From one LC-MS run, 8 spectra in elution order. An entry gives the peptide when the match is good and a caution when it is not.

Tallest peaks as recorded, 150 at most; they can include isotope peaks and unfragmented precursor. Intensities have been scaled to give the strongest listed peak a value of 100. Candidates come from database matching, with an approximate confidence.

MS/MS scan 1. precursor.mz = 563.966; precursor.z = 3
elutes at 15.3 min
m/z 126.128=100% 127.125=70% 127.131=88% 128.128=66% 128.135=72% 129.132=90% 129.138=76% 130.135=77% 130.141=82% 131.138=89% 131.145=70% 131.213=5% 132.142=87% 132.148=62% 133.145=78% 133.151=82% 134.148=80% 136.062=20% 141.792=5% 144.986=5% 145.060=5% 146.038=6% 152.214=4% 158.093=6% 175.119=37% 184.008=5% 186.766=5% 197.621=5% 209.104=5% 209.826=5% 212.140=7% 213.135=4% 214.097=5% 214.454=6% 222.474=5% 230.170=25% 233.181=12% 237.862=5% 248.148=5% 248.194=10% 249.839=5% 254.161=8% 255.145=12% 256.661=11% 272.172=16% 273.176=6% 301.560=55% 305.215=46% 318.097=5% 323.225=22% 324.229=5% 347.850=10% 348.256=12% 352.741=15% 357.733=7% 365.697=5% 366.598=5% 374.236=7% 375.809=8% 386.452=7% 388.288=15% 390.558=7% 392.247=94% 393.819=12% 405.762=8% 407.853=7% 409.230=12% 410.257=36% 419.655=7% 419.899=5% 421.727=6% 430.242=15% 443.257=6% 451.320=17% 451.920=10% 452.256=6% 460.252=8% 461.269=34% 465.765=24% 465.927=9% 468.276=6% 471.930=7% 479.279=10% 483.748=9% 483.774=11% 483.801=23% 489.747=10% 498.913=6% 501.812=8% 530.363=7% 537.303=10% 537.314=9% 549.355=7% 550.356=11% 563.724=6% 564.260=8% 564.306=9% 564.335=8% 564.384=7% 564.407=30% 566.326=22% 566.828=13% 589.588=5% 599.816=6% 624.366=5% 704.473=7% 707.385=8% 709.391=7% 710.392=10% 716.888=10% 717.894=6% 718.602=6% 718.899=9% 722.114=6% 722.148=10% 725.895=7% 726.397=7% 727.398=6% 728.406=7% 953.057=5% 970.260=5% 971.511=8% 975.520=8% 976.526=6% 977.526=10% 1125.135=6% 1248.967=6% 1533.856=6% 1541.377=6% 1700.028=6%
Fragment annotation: tag reporter (126.128); tag reporter (127.125); tag reporter (127.131); tag reporter (128.128); tag reporter (128.135); tag reporter (129.132); tag reporter (129.138); tag reporter (130.135); tag reporter (130.141); tag reporter (131.138); tag reporter (131.145); tag reporter (132.142); tag reporter (132.148); tag reporter (133.145); tag reporter (133.151); tag reporter (134.148); y1-NH3 (158.093); y1 (175.119); y2-H2O (254.161); y2-NH3 (255.145); y2 (272.172); y2 isotope (273.176); whole tag (305.215); y3^2+ (352.741); b1 (392.247); y4^2+ (410.257); b2-H3PO4 (461.269); y7^2+ (566.326); y7^2+ isotope (566.828); y3 (704.473)
Likeliest peptide: (tmtpro)-SS(ph)PQSDK(tmtpro)PR (confidence 80%); or (tmtpro)-SSPQS(ph)DK(tmtpro)PR (confidence 15%)
Localization is not certain.

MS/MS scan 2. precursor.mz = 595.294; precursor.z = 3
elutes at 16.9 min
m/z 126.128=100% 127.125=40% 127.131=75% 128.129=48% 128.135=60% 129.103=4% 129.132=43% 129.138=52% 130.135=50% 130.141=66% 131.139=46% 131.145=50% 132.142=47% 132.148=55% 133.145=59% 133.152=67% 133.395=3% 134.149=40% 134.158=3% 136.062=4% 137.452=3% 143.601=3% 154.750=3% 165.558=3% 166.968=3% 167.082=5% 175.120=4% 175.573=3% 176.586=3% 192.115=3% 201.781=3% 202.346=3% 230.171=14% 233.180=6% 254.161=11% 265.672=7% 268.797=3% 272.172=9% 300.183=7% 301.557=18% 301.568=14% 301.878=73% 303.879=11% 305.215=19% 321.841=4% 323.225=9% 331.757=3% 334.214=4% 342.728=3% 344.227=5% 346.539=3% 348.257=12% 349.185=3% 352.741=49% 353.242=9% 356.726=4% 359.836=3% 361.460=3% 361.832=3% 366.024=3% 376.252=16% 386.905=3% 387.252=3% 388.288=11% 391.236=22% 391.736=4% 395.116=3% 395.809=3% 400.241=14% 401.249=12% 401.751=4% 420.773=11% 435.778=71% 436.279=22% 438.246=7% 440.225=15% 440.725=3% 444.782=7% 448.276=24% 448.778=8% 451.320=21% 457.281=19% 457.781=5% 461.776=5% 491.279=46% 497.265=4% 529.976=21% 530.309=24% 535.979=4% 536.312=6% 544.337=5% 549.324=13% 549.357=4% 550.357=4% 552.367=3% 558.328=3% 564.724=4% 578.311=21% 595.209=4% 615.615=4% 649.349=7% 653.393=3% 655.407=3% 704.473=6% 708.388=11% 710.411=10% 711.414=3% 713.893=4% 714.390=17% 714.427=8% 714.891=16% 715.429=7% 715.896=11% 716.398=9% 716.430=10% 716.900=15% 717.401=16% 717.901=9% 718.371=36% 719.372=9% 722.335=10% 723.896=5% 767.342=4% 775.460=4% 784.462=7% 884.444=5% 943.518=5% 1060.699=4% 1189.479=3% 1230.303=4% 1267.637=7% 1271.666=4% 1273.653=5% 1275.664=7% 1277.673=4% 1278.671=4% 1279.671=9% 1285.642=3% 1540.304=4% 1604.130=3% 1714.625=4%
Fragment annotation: tag reporter (126.128); tag reporter (127.125); tag reporter (127.131); tag reporter (128.129); tag reporter (128.135); tag reporter (129.132); tag reporter (129.138); tag reporter (130.135); tag reporter (130.141); tag reporter (131.139); tag reporter (131.145); tag reporter (132.142); tag reporter (132.148); tag reporter (133.145); tag reporter (133.152); tag reporter (134.149); tag reporter (134.158); whole tag (305.215); y3-NH3^2+ (344.227); a1 (348.257); y3^2+ (352.741); y3^2+ isotope (353.242); b1 (376.252); y4-H3PO4^2+ (387.252); y5-H3PO4^2+ (435.778); y5-H3PO4^2+ isotope (436.279); y1 (451.320); b2 (491.279); b3 (578.311); b4 (649.349); y3 (704.473); b5-H3PO4 (718.371); b5-H3PO4 isotope (719.372)
Likeliest peptide: (tmtpro)-ADSAS(ph)PS(ph)PRK(tmtpro) (confidence 99%)

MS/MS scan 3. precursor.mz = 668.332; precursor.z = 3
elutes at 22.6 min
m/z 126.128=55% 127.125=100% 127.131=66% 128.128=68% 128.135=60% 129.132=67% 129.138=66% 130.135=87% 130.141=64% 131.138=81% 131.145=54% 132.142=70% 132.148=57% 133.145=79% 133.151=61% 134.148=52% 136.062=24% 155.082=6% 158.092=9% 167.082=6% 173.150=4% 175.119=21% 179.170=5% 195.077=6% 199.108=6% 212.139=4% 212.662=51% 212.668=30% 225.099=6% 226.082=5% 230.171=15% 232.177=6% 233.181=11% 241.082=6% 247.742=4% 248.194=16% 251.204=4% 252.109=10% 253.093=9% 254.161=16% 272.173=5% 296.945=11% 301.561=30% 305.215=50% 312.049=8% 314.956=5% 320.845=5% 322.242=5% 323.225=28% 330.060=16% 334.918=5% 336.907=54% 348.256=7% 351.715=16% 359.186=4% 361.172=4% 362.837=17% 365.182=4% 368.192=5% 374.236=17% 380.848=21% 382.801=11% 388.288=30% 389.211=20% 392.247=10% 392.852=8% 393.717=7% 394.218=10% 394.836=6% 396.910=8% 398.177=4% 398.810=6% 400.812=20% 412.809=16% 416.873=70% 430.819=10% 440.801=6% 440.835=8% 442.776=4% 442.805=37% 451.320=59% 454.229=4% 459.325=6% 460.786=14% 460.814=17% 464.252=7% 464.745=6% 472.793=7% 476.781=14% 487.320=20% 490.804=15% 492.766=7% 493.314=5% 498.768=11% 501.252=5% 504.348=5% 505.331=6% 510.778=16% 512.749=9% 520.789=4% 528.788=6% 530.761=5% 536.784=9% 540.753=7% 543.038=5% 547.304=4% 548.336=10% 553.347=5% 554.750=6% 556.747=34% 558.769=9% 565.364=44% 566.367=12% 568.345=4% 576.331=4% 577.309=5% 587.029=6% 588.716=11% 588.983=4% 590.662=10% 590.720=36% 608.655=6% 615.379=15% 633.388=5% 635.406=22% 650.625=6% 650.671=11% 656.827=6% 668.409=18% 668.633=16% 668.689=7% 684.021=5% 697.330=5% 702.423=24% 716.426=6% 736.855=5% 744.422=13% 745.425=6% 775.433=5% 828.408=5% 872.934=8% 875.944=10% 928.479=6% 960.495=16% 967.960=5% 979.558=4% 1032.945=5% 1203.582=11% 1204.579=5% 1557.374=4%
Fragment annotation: tag reporter (126.128); tag reporter (127.125); tag reporter (127.131); tag reporter (128.128); tag reporter (128.135); tag reporter (129.132); tag reporter (129.138); tag reporter (130.135); tag reporter (130.141); tag reporter (131.138); tag reporter (131.145); tag reporter (132.142); tag reporter (132.148); tag reporter (133.145); tag reporter (133.151); tag reporter (134.148); whole tag (305.215); y3^2+ (351.715); y1 (451.320); y5-H2O^2+ (464.252); y5-NH3^2+ (464.745); b2-H3PO4 (487.320); y6^2+ (530.761); y2-NH3 (548.336); y2 (565.364); y2 isotope (566.367); b3-H3PO4 (615.379); y3 (702.423); b4-H3PO4 (744.422); b4-H3PO4 isotope (745.425); y5-NH3 (928.479); b6-H3PO4 (960.495); b8-H3PO4 (1203.582); b8-H3PO4 isotope (1204.579)
Likeliest peptide: (tmtpro)-S(ph)LQETDQDHNK(tmtpro) (confidence 60%); or (tmtpro)-SLQET(ph)DQDHNK(tmtpro) (confidence 40%)
Localization is not certain.

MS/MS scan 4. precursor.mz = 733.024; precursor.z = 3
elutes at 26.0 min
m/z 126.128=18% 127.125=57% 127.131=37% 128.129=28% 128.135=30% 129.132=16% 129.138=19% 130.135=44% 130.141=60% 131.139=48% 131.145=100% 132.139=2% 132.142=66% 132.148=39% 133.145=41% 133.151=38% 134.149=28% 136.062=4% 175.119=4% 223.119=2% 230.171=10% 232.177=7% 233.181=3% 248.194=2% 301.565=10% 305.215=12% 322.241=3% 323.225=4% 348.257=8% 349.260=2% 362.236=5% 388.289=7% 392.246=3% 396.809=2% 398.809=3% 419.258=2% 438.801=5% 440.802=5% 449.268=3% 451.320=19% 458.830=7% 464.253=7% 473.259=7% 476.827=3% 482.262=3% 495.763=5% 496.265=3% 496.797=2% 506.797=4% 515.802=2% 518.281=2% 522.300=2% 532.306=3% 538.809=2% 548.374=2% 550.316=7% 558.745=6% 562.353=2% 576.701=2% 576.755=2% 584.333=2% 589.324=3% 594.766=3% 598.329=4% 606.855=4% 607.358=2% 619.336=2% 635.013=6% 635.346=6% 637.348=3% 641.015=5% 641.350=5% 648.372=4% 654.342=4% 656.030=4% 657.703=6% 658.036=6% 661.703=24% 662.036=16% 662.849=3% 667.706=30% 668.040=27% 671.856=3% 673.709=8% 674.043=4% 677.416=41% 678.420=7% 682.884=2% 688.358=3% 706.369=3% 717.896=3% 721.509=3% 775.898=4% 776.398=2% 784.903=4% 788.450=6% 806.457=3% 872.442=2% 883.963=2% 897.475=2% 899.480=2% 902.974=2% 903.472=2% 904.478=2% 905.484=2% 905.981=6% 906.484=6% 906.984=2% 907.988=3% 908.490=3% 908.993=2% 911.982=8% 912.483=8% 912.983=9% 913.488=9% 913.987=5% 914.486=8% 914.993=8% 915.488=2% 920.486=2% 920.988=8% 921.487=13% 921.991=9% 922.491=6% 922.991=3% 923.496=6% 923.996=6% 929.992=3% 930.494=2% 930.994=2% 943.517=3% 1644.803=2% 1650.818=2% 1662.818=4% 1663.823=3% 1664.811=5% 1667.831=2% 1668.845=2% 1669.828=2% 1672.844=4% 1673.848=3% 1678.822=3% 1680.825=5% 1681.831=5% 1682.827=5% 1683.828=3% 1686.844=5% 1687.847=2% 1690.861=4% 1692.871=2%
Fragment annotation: tag reporter (126.128); tag reporter (127.125); tag reporter (127.131); tag reporter (128.129); tag reporter (128.135); tag reporter (129.132); tag reporter (129.138); tag reporter (130.135); tag reporter (130.141); tag reporter (131.139); tag reporter (131.145); tag reporter (132.139); tag reporter (132.142); tag reporter (132.148); tag reporter (133.145); tag reporter (133.151); tag reporter (134.149); whole tag (305.215); b1 (362.236); b2 (449.268); y1 (451.320); b3-H2O (532.306); b3 (550.316); y2-H2O (562.353); y7^2+ (606.855); y7^2+ isotope (607.358); b4-H2O (619.336); b4 (637.348); y8-H3PO4^2+ (648.372); y3 (677.416); y3 isotope (678.420); y8-H2O^2+ (688.358); b5-H3PO4 (706.369); y4-H2O (788.450); y4 (806.457); y5 (943.517); y11-H3PO4 (1650.818)
Likeliest peptide: (tmtpro)-GSTSS(ph)T(ph)RLHEPEK(tmtpro) (confidence 95%)

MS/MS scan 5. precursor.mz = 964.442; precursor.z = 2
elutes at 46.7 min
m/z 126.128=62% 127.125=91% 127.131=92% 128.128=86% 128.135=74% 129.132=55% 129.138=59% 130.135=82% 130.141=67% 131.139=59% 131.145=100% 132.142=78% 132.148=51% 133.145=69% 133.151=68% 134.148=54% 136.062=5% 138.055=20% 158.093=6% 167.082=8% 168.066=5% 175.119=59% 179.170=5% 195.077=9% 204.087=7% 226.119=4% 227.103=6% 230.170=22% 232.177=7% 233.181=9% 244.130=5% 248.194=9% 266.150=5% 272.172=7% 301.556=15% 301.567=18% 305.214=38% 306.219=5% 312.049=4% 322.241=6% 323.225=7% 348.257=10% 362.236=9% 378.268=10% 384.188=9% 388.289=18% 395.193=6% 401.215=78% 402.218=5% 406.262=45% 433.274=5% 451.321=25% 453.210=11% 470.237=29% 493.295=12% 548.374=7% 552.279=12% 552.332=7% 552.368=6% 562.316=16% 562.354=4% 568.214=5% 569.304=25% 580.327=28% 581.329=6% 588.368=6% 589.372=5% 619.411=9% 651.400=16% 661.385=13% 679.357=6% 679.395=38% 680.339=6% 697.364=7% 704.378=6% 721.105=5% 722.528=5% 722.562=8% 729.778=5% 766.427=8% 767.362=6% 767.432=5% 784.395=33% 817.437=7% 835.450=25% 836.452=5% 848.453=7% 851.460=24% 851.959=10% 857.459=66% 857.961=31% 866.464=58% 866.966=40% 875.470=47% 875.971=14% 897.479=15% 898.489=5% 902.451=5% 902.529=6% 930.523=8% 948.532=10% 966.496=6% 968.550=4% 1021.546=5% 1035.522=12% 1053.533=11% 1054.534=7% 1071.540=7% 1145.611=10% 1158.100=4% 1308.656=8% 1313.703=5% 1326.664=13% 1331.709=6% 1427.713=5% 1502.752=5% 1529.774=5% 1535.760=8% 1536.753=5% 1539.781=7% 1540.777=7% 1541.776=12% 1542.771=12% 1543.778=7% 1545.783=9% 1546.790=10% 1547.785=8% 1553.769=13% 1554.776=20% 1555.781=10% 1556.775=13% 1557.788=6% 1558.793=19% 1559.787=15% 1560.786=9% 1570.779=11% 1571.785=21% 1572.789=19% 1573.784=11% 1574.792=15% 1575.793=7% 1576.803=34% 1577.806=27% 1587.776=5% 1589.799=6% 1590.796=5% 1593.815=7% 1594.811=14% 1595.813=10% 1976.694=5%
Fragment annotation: tag reporter (126.128); tag reporter (127.125); tag reporter (127.131); tag reporter (128.128); tag reporter (128.135); tag reporter (129.132); tag reporter (129.138); tag reporter (130.135); tag reporter (130.141); tag reporter (131.139); tag reporter (131.145); tag reporter (132.142); tag reporter (132.148); tag reporter (133.145); tag reporter (133.151); tag reporter (134.148); y1-NH3 (158.093); y1 (175.119); whole tag (305.214); whole tag isotope (306.219); a1 (378.268); y3-NH3 (384.188); y3 (401.215); y3 isotope (402.218); b1 (406.262); y4-H3PO4 (470.237); b2 (493.295); a3 (552.332); b3-H2O (562.316); y4 (568.214); y5-H3PO4 (569.304); b3 (580.327); b3 isotope (581.329); a4 (651.400); b4-H2O (661.385); b4 (679.395); y6-H3PO4 (697.364); b5 (766.427); b5 isotope (767.432); y7-H3PO4 (784.395); b6-H3PO4 (835.450); b6-H3PO4 isotope (836.452); y8-H3PO4 (897.479); y8-H3PO4 isotope (898.489); b7-H3PO4 (948.532)
Likeliest peptide: (tmtpro)-TSSVSS(ph)ISQVS(ph)PER (confidence 98%)

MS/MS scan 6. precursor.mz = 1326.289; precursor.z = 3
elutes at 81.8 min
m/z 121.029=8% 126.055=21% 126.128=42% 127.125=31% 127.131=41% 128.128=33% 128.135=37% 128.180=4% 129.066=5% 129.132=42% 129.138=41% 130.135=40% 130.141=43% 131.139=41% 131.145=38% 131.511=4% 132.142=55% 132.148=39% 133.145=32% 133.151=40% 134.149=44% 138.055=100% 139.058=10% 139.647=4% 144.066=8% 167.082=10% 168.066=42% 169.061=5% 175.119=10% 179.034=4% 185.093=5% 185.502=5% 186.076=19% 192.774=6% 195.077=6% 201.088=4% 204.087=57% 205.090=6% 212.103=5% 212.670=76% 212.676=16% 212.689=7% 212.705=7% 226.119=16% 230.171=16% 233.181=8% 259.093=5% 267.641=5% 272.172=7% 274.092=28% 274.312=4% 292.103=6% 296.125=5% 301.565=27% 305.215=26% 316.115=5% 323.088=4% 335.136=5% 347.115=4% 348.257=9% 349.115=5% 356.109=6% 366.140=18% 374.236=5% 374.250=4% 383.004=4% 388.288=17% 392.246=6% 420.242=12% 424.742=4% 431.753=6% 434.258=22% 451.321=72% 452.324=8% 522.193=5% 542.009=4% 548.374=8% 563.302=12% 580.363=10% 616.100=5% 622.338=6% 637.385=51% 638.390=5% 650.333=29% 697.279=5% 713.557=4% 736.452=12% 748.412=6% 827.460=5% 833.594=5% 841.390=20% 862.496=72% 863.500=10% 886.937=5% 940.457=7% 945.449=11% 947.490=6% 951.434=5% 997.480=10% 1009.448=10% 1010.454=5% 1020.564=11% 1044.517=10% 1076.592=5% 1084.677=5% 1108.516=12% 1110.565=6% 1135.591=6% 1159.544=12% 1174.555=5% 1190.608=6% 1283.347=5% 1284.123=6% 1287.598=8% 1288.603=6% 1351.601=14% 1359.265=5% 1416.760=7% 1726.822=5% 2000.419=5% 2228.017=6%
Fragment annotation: tag reporter (126.128); tag reporter (127.125); tag reporter (127.131); tag reporter (128.128); tag reporter (128.135); tag reporter (129.132); tag reporter (129.138); tag reporter (130.135); tag reporter (130.141); tag reporter (131.139); tag reporter (131.145); tag reporter (132.142); tag reporter (132.148); tag reporter (133.145); tag reporter (133.151); tag reporter (134.149); whole tag (305.215); y5^2+ (431.753); b1 (434.258); y1 (451.321); y1 isotope (452.324); b2 (563.302); y2 (580.363); a3 (622.338); y3 (637.385); y3 isotope (638.390); b3 (650.333); y4-NH3 (748.412); y5 (862.496); y5 isotope (863.500); b6-CH4SO (945.449); b6 (1009.448); b6 isotope (1010.454); y7 (1020.564); b7-CH4SO (1044.517); b7 (1108.516); y8 (1135.591); b8-CH4SO (1159.544); b9-CH4SO (1287.598); b9-CH4SO isotope (1288.603); b9 (1351.601); y11-H3PO4 (1416.760); b14-CH4SO (1726.822)
Likeliest peptide: (tmtpro)-EESPM(ox)DVDQPSPSAQDTQSIVIS(ph)DGTPQGEK(tmtpro) (confidence 55%); or (tmtpro)-EESPM(ox)DVDQPS(ph)PSAQDTQSIVISDGTPQGEK(tmtpro) (confidence 20%)
Localization is not certain.

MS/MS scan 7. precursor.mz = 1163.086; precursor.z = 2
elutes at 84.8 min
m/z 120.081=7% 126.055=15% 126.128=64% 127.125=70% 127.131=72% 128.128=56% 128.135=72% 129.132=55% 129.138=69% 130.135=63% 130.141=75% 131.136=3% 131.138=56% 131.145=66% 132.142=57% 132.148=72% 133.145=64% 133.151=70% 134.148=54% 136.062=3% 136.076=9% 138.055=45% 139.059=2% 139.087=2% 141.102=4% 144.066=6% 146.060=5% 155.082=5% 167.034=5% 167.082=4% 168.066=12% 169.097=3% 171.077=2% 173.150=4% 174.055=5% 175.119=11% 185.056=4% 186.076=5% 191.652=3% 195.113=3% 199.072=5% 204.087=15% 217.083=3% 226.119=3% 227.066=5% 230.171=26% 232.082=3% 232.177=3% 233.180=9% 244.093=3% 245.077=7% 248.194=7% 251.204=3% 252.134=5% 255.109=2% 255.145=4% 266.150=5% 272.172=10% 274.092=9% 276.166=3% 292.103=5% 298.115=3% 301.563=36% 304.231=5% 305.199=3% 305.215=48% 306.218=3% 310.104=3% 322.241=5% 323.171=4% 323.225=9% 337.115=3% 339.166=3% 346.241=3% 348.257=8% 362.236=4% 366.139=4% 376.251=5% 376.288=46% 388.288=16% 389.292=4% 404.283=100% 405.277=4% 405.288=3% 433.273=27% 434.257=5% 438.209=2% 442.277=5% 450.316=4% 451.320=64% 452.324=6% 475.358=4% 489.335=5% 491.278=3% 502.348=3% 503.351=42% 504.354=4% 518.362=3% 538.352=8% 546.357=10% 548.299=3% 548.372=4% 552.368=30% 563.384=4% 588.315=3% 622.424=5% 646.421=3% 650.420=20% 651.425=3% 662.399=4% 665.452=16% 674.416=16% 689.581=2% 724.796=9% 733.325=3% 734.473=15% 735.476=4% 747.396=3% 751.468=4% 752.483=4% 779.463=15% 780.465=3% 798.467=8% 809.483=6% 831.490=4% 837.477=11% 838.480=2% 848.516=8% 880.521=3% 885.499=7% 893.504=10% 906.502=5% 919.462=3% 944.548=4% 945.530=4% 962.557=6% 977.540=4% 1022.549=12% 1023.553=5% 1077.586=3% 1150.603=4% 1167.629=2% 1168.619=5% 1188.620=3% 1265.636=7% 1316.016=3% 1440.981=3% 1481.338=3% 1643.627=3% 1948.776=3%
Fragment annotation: imm(F) (120.081); tag reporter (126.128); tag reporter (127.125); tag reporter (127.131); tag reporter (128.128); tag reporter (128.135); tag reporter (129.132); tag reporter (129.138); tag reporter (130.135); tag reporter (130.141); tag reporter (131.136); tag reporter (131.138); tag reporter (131.145); tag reporter (132.142); tag reporter (132.148); tag reporter (133.145); tag reporter (133.151); tag reporter (134.148); internal EN (244.093); whole tag (305.215); whole tag isotope (306.218); a1 (376.288); b1 (404.283); b1 isotope (405.288); y1 (451.320); y1 isotope (452.324); a2 (475.358); b2 (503.351); b2 isotope (504.354); y2 (552.368); a3 (622.424); b3 (650.420); b3 isotope (651.425); y3 (665.452); y4-H3PO4 (734.473); y4-H3PO4 isotope (735.476); a4 (751.468); b4 (779.463); b4 isotope (780.465); y5-H3PO4 (848.516); b5 (893.504); y6-H3PO4 (962.557); b6 (1022.549); b6 isotope (1023.553); y7-H3PO4 (1077.586); b7 (1150.603); b8 (1265.636)
Likeliest peptide: (tmtpro)-VVFENEQDNNS(ph)LTK(tmtpro) (confidence 99%)

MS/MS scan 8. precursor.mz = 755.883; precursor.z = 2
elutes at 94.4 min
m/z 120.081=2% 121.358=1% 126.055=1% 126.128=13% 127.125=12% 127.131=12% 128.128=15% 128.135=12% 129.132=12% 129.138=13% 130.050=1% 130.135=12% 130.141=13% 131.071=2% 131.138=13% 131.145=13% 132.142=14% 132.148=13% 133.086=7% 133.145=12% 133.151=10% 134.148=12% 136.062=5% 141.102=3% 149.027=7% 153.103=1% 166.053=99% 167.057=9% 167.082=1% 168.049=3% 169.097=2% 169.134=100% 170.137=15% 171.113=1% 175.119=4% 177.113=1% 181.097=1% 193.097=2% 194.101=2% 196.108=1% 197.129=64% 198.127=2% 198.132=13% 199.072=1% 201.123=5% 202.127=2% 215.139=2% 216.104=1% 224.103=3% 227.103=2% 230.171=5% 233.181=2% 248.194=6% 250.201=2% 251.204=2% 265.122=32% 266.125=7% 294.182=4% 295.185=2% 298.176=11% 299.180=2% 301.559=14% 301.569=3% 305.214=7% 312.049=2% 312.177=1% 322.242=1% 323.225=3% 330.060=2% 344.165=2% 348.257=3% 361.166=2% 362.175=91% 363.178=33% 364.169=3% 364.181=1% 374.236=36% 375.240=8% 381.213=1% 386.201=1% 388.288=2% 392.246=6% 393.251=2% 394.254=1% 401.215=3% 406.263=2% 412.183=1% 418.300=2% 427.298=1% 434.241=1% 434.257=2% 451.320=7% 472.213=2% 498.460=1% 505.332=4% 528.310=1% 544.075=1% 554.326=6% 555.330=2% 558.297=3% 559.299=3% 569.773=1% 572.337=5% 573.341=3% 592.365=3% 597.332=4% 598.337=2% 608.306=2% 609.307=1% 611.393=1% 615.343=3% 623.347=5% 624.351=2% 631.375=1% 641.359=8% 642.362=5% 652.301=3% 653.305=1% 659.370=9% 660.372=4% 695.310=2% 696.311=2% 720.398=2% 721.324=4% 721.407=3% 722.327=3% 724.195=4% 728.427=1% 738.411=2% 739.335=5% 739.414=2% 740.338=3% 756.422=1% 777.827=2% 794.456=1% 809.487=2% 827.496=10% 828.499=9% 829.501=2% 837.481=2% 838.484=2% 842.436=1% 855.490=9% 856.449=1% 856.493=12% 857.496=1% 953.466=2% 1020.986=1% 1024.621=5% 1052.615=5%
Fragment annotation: tag reporter (126.128); tag reporter (127.125); tag reporter (127.131); tag reporter (128.128); tag reporter (128.135); tag reporter (129.132); tag reporter (129.138); tag reporter (130.135); tag reporter (130.141); tag reporter (131.138); tag reporter (131.145); tag reporter (132.142); tag reporter (132.148); tag reporter (133.145); tag reporter (133.151); tag reporter (134.148); y1 (166.053); y1 isotope (167.057); y2-CH4SO (201.123); y2 (265.122); y2 isotope (266.125); internal PVP (294.182); internal PVP isotope (295.185); y3-CH4SO (298.176); y3-CH4SO isotope (299.180); whole tag (305.214); y3-H2O (344.165); y3 (362.175); y3 isotope (363.178); y3 2nd isotope (364.181); internal SPVP (381.213); internal PVPV (393.251); b1 (472.213); y5 (558.297); b3-H3PO4 (572.337); b3-H3PO4 isotope (573.341); b3-H2O (652.301); b3-H2O isotope (653.305); b4-H3PO4 (659.370); b4-H3PO4 isotope (660.372); b4-H2O (739.335); b4-H2O isotope (740.338); b6-H3PO4 (855.490); b6 (953.466)
Likeliest peptide: (tmtpro)-S(ph)PTSPVPVPVM(ox) (confidence 75%); or (tmtpro)-SPTS(ph)PVPVPVM(ox) (confidence 15%); or (tmtpro)-SPT(ph)SPVPVPVM(ox) (confidence 10%)
Localization is not certain.

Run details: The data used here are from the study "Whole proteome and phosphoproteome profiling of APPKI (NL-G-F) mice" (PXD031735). Biological source: Mus musculus. Recorded for this sample: material: brain. Proteolysis: trypsin. Fragment spectra were generated by HCD and measured on Q Exactive HF.